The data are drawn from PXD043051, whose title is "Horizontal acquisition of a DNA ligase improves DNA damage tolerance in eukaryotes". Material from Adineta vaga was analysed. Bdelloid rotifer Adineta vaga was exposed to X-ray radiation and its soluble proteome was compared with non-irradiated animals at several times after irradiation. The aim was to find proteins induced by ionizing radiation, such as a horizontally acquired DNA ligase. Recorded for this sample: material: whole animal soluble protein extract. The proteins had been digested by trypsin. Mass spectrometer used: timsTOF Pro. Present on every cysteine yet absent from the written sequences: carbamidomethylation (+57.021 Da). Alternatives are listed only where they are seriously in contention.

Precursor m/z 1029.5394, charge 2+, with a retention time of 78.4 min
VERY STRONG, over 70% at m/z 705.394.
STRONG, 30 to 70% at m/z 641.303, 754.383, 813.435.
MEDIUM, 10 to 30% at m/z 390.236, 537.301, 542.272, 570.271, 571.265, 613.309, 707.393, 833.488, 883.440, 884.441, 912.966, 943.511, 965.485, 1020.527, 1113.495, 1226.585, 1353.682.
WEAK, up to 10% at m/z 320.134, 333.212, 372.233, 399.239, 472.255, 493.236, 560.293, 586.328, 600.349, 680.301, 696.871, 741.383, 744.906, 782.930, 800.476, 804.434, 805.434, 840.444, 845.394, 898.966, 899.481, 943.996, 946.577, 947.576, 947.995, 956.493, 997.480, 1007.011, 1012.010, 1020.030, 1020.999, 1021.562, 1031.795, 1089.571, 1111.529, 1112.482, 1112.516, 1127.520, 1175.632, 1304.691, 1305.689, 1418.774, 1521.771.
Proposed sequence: unknown
Precursor neutral mass: 2057.064 Da